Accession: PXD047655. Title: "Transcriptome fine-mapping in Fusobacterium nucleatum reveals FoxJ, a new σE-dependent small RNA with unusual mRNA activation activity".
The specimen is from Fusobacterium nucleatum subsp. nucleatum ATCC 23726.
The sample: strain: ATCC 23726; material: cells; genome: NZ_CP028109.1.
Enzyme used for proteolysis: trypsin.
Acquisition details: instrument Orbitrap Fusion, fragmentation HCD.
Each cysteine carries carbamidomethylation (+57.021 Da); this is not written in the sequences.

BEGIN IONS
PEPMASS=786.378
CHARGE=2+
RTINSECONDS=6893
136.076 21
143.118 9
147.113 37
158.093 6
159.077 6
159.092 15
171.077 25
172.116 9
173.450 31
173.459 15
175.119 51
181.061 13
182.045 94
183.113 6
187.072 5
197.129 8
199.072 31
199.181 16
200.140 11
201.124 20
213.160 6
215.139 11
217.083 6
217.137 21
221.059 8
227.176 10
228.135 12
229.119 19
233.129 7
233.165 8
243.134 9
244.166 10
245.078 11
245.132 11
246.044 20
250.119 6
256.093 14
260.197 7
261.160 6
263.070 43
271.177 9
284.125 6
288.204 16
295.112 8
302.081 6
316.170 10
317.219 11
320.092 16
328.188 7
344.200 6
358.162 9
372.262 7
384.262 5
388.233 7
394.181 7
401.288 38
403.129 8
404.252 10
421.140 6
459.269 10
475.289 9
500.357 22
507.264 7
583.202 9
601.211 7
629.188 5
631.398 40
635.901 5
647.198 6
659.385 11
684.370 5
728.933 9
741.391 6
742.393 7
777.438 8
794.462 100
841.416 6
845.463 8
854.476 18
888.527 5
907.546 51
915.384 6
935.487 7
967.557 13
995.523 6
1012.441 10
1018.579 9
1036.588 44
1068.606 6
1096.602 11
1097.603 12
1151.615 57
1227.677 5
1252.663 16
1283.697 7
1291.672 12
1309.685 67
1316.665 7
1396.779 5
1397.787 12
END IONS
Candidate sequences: {"DM[Oxidation]GTDEIYMVLIR": "high"}
PTMs: oxidation on M2 | Chemical formula: C67H110N16O23S2 | Backbone bonds with an ion: 11 of 12 | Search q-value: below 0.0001 | Protein: Proline--tRNA ligase (proS, Q8RIE2) | Organism: Fusobacterium nucleatum
Ion assignments:
y1+: 175.12
y2+: 288.20
y3+: 401.29
y4+: 500.36
y5+: 631.40
y6+: 794.46
y7+: 907.55
y8+: 1036.59
y9+: 1151.62
y10+: 1252.66
y11+: 1309.69
b2+: 263.07
b3+: 320.09
b4+: 421.14
y1-NH3+: 158.09
y2-NH3+: 271.18
y3-NH3+: 384.26
y6-NH3+: 777.44
y8-H2O+: 1018.58
y11-H2O+: 1291.67
b2-CH4SO+: 199.07
b3-CH4SO+: 256.09
b3-H2O+: 302.08
b4-H2O+: 403.13
b6-CH4SO+: 601.21
b6-H2O+: 647.20
int(GT): 159.08
int(LI-CO): 199.18
int(VL): 213.16
int(EI-CO): 215.14
int(TD): 217.08
int(LI): 227.18
int(EI): 243.13
int(DE): 245.08
int(YM): 295.11
int(MVL): 344.20
int(DEI): 358.16
int(YMV): 394.18
int(IYMV): 507.26
imm. Y: 136.08
Probably mixed in: DADRIIGLLEASGIK (2+), giving y1+ 147.11, b2+ 187.07, y2+ 260.20, y3+ 317.22, y4+ 404.25, y5+ 475.29, b6+ 684.37, b7+ 741.39, b8+ 854.48, b9+ 967.56, b10+ 1096.60